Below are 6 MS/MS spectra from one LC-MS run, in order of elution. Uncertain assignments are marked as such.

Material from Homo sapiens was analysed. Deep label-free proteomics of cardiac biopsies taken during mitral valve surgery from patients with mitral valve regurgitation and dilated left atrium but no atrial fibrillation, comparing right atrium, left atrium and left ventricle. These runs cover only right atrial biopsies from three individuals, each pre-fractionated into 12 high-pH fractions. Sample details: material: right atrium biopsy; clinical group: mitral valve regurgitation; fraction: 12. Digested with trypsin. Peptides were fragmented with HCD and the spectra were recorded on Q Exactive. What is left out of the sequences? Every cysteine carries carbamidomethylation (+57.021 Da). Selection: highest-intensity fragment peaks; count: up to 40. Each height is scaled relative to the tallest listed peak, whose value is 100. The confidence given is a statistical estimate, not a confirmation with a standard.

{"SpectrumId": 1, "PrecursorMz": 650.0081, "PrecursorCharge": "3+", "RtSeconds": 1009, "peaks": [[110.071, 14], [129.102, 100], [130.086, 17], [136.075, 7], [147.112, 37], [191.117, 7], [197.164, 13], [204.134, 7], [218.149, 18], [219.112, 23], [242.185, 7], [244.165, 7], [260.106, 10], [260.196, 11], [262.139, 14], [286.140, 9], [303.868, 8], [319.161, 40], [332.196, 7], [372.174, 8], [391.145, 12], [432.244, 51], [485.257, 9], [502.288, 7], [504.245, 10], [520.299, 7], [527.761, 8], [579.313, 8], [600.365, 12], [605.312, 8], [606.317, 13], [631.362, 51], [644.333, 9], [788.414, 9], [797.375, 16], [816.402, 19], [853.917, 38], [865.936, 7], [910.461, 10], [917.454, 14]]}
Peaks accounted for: 147.112 is y_1+ | 218.149 is y_2+ | 788.414 is y_7+ | 917.454 is y_8+ | 527.761 is y_9++ | 797.375 is y_14++ | 853.917 is y_15++ | 910.461 is y_16++ | 242.185 is b_2+ | 816.402 is b_14++ | 865.936 is b_15++ | 129.102 is y_1-H2O+ | 130.086 is y_1-NH3+ | 644.333 is precursor-NH3+++ | 110.071 is imm. H
Best hit: KIIKD[-18.0106]GEQHEDLNEVAK (confidence 0.75); or KIIKDGE[-18.0106]QHEDLNEVAK (confidence 0.10)
Same sequence; the site is what is uncertain.
Protein: Apoptosis-inducing factor 1, mitochondrial (AIFM1, O95831)

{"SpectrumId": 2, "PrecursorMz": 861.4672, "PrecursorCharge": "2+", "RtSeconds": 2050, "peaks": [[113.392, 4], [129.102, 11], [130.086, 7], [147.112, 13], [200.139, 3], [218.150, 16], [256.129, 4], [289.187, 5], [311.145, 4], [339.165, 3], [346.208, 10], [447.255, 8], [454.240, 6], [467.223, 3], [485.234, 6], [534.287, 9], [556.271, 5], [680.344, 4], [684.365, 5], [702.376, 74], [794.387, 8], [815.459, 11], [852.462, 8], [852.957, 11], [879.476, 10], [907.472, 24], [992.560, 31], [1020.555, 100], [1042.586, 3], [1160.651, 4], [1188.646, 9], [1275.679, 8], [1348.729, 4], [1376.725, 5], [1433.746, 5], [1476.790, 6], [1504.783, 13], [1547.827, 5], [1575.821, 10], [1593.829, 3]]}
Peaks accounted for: 147.112 is y_1+ | 218.150 is y_2+ | 289.187 is y_3+ | 346.208 is y_4+ | 447.255 is y_5+ | 534.287 is y_6+ | 702.376 is y_8+ | 815.459 is y_9+ | 1042.586 is y_11+ | 311.145 is b_3+ | 680.344 is b_7+ | 794.387 is b_8+ | 907.472 is b_9+ | 454.240 is b_9++ | 1020.555 is b_10+ | 1188.646 is b_12+ | 1275.679 is b_13+ | 1376.725 is b_14+ | 1433.746 is b_15+ | 1504.783 is b_16+ | 1575.821 is b_17+ | 129.102 is y_1-H2O+ | 130.086 is y_1-NH3+ | 200.139 is y_2-H2O+ | 684.365 is y_8-H2O+ | 879.476 is a_9+ | 992.560 is a_10+ | 1160.651 is a_12+ | 1348.729 is a_14+ | 1476.790 is a_16+ | 1547.827 is a_17+ | 852.462 is precursor-H2O++ | 852.957 is precursor-NH3++ | 256.129 is internal-PAS | 485.234 is internal-PASTGA
Best hit: D[-18.0106]GRGALQNIIPASTGAAK (confidence 0.85)
Explained intensity: 96%; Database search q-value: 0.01; Protein: Glyceraldehyde-3-phosphate dehydrogenase (GAPDH, P04406)

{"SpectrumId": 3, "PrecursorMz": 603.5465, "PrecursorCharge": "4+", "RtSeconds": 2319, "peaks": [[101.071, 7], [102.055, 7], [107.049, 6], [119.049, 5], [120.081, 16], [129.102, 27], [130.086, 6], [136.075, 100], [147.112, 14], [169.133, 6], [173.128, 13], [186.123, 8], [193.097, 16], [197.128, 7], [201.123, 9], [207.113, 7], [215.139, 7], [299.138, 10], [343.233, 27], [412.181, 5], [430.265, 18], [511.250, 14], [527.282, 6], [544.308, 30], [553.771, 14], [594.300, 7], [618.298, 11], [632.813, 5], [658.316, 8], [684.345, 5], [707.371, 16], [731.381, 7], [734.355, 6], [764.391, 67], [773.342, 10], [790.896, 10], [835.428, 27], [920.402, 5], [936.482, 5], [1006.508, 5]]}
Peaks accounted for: 147.112 is y_1+ | 343.233 is y_3+ | 430.265 is y_4+ | 544.308 is y_5+ | 707.371 is y_6+ | 764.391 is y_7+ | 835.428 is y_8+ | 936.482 is y_9+ | 920.402 is b_8+ | 129.102 is y_1-H2O+ | 130.086 is y_1-NH3+ | 527.282 is y_5-NH3+ | 412.181 is b_4-H2O+ | 511.250 is b_5-H2O+ | 658.316 is b_6-H2O+ | 773.342 is b_7-H2O+ | 102.055 is a_1+ | 169.133 is internal-PV-CO | 186.123 is internal-GK | 197.128 is internal-PV | 120.081 is imm. F | 136.075 is imm. Y
Best hit: EDGKVFDEKVYYTAGYNSPVK picked at isotope +2 (confidence 0.90)
Explained intensity: 74%; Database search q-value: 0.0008; Protein: Heme-binding protein 2 (HEBP2, Q9Y5Z4)

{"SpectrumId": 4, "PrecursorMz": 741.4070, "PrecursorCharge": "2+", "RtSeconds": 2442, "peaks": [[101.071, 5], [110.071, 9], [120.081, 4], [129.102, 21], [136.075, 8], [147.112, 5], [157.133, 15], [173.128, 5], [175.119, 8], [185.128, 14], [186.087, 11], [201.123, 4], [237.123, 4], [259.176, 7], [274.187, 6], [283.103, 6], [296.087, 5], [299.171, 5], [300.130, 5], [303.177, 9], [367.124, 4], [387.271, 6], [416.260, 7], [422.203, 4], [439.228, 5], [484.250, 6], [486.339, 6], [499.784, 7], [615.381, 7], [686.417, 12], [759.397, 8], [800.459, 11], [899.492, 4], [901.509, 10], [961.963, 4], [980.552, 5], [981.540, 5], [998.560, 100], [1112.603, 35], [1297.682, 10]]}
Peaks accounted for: 274.187 is y_2+ | 387.271 is y_3+ | 486.339 is y_4+ | 615.381 is y_5+ | 686.417 is y_6+ | 800.459 is y_7+ | 901.509 is y_8+ | 998.560 is y_9+ | 499.784 is y_9++ | 1112.603 is y_10+ | 1297.682 is y_12+ | 185.128 is b_2+ | 484.250 is b_5+ | 980.552 is y_9-H2O+ | 981.540 is y_9-NH3+ | 157.133 is a_2+ | 186.087 is internal-GQ | 299.171 is internal-LGQ | 300.130 is internal-GQN | 101.071 is imm. Q
Best hit: ALGQNPTNAEVLRV (confidence 0.99)
Explained intensity: 68%; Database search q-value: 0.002; Protein: Myosin light chain 4 (MYL4, P12829); Peptide ends: one end was not made by the enzyme

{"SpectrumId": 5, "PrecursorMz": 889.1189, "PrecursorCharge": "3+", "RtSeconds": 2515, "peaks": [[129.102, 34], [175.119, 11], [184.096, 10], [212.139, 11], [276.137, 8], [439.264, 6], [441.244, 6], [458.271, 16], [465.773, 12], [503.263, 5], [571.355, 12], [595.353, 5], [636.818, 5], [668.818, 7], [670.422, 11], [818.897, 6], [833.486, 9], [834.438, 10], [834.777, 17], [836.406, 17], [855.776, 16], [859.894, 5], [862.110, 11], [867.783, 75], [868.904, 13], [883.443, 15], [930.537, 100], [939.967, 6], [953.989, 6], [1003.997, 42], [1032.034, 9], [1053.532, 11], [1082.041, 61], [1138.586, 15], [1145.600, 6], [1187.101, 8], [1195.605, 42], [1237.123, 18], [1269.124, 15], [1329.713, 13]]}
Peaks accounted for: 175.119 is y_1+ | 458.271 is y_4+ | 571.355 is y_5+ | 670.422 is y_6+ | 833.486 is y_7+ | 930.537 is y_8+ | 465.773 is y_8++ | 1329.713 is y_11+ | 939.967 is y_15++ | 1003.997 is y_17++ | 1053.532 is y_18++ | 1082.041 is y_19++ | 1138.586 is y_20++ | 1195.605 is y_21++ | 1269.124 is y_22++ | 276.137 is b_2+ | 503.263 is b_4+ | 668.818 is b_12++ | 441.244 is y_4-NH3+ | 1187.101 is y_21-NH3++ | 1237.123 is y_22-CH4SO++ | 212.139 is b_2-CH4SO+ | 439.264 is b_4-CH4SO+ | 595.353 is b_6-CH4SO+ | 859.894 is b_15-NH3++ | 867.783 is precursor-CH4SO+++ | 883.443 is precursor-NH3+++
Best hit: KM[+15.9949]NLGVGAYRDDNGK[+100.0160]PYVLPSVR (confidence 0.85)
Explained intensity: 77%; Protein: Aspartate aminotransferase, mitochondrial (GOT2, P00505)

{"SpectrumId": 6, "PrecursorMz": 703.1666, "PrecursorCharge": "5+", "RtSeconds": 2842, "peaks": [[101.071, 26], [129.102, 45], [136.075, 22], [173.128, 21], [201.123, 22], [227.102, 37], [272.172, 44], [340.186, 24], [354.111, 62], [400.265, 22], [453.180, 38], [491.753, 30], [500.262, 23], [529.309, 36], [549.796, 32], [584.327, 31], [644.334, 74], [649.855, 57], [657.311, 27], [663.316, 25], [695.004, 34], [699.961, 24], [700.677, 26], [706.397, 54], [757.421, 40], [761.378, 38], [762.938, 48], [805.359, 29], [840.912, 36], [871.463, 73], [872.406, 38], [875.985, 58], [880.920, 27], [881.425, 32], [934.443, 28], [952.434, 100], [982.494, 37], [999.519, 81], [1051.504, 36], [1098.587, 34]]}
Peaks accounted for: 272.172 is y_2+ | 400.265 is y_3+ | 529.309 is y_4+ | 644.334 is y_5+ | 757.421 is y_6+ | 871.463 is y_7+ | 999.519 is y_8+ | 500.262 is y_8++ | 1098.587 is y_9+ | 549.796 is y_9++ | 649.855 is y_11++ | 706.397 is y_12++ | 762.938 is y_13++ | 875.985 is y_15++ | 584.327 is y_15+++ | 880.920 is b_15++ | 700.677 is b_18+++ | 982.494 is y_8-NH3+ | 491.753 is y_8-NH3++ | 872.406 is b_15-NH3++ | 101.071 is a_1+ | 173.128 is internal-LS-CO | 201.123 is internal-LS | 227.102 is internal-PE | 340.186 is internal-PEL | 881.425 is b_15++ iso1
Best hit: QM[+15.9949]FRPGKEETKNSPNPELLSLVQNLDEKPR picked at isotope +1 (confidence 0.55); or QMFRP[+15.9949]GKEETKNSPNPELLSLVQNLDEKPR picked at isotope +1 (confidence 0.30)
Same sequence; the site is what is uncertain.
Protein: Synaptopodin 2-like protein (SYNPO2L, Q9H987)